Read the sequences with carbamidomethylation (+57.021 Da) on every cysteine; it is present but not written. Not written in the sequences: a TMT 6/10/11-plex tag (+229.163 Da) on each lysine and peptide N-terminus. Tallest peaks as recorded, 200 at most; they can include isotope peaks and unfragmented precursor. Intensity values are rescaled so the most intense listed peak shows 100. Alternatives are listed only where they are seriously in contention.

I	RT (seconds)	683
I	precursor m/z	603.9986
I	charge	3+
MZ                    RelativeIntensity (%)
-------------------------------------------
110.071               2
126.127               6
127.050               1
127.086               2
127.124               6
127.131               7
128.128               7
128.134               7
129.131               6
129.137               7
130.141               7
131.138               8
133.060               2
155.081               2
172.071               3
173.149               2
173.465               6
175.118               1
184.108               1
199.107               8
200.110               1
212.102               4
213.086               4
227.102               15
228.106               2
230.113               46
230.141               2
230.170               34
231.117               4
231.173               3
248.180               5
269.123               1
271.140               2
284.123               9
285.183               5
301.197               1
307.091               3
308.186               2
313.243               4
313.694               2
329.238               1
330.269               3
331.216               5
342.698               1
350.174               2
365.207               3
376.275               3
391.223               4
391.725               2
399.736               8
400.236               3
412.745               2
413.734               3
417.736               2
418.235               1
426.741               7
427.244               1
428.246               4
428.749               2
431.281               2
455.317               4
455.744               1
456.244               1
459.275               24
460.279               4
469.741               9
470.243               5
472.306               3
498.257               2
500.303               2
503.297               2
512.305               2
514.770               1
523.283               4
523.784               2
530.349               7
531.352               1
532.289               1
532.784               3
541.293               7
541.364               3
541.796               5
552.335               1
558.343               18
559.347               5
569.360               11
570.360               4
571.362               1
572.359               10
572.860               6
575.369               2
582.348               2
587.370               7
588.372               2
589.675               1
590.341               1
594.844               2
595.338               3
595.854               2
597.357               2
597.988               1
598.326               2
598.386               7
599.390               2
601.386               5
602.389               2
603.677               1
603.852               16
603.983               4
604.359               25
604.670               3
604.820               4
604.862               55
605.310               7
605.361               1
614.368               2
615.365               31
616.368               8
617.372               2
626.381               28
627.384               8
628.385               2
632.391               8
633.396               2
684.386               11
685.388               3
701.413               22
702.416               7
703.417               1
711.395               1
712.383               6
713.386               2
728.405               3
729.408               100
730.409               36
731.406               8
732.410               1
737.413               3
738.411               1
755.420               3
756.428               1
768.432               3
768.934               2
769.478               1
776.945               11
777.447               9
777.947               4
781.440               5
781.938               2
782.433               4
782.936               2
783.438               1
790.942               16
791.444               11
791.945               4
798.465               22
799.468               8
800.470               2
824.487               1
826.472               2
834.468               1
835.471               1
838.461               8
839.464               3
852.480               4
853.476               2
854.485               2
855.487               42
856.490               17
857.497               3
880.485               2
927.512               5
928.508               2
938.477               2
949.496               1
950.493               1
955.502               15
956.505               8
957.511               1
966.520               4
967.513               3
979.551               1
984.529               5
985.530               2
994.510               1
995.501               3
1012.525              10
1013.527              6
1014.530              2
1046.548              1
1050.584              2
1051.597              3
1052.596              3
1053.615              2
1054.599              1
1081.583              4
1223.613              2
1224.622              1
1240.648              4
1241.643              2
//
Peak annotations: b5 = 729.408, y2 = 230.113, y6 = 855.487, b5 isotope = 730.409, intact tag = 230.170, b4 = 615.365, internal GPNK = 626.381, b2 = 459.275, y4 = 701.413, y5 = 798.465, b3 = 558.343, y6 isotope = 856.490, b11++ = 790.942, internal PE = 227.102, b7 = 955.502, y4-NH3 = 684.386, b11++ isotope = 791.444, y3-H2O = 569.360, b8 = 1012.525, internal PEG = 284.123, internal GPNK isotope = 627.384, y5 isotope = 799.468, internal PE-CO = 199.107, b5 2nd isotope = 731.406, b4 isotope = 616.368, y6-NH3 = 838.461, y5++ = 399.736, b7 isotope = 956.505, tag reporter = 131.138, y3 = 587.370, tag reporter = 128.128, tag reporter = 128.134, y8++ = 541.293, tag reporter = 129.137, tag reporter = 130.141, y4 isotope = 702.416, tag reporter = 127.131, a3 = 530.349, tag reporter = 126.127, tag reporter = 127.124, tag reporter = 129.131, b5-NH3 = 712.383, b8 isotope = 1013.527, y8++ isotope = 541.796, a7 = 927.512, y5-NH3 = 781.440, b1 = 331.216, y7 = 984.529, b3 isotope = 559.347, y2-NH3 = 213.086, b11-NH3++ = 782.433, y2-H2O = 212.102, b2 isotope = 460.279, y2 isotope = 231.117, internal PEGPNK = 852.480, y8 = 1081.583, b11++ 2nd isotope = 791.945, internal KP = 455.317, y5-NH3++ = 391.223, y6++ = 428.246, y7-H2O = 966.520, y3-H2O isotope = 570.360, y6-NH3 isotope = 839.464, y6 2nd isotope = 857.497, y4-NH3 isotope = 685.388, internal GN = 172.071, intact tag isotope = 231.173, y8-NH3++ = 532.784, internal NK = 472.306, y5++ isotope = 400.236, b8-NH3 = 995.501, b11-NH3++ isotope = 782.936, y1 = 133.060, b7-NH3 = 938.477, internal PE isotope = 228.106, b10 = 1223.613, internal GP-CO = 127.086, internal PEGPNK 2nd isotope = 854.485, a7 isotope = 928.508, internal PEGPNK isotope = 853.476, internal GP = 155.081, b4-H2O = 597.357, y3 isotope = 588.372, b5-NH3 isotope = 713.386, a2 = 431.281, y7 isotope = 985.530, internal GPNK 2nd isotope = 628.385, b8 2nd isotope = 1014.530, y5-NH3++ isotope = 391.725, y6++ isotope = 428.749, internal VGN = 271.140, y5 2nd isotope = 800.470, b4 2nd isotope = 617.372, y8-H2O++ = 532.289, b5-H2O = 711.395, a3 isotope = 531.352, b7 2nd isotope = 957.511, y4-NH3++ = 342.698, y3-H2O 2nd isotope = 571.362, b5 3rd isotope = 732.410, b11-NH3++ 2nd isotope = 783.438, internal PE-CO isotope = 200.110, internal GNP = 269.123, b8-H2O = 994.510, b10 isotope = 1224.622, y4 2nd isotope = 703.417
Peptide: TQVGNPEGPNKPN (0.99)
PTMs: only the fixed ones
Elemental formula: C72[13C]8H130N20[15N]2O25
Intensity explained: 71%
Bond coverage: 12 of 12
Taxon: Chaetomium thermophilum
Neutral mass: 1808.974 Da
Specificity: one end was not made by the enzyme
Residues the ladder does not order: none

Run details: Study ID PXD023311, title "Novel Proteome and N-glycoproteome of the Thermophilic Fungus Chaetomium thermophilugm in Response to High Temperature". The sample derives from Thermochaetoides thermophila. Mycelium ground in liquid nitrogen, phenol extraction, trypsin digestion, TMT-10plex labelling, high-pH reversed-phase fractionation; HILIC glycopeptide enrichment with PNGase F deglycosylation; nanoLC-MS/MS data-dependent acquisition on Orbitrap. Conditions of this sample: strain: CGMCC 3.17990; material: mycelium; medium: CCM medium; time: 3 days growth; temperature: 30, 50 and 55 °C mixed in one TMT set; fraction: 16. Digested with trypsin. The instrument in this experiment was Q Exactive Plus; ions were fragmented by HCD.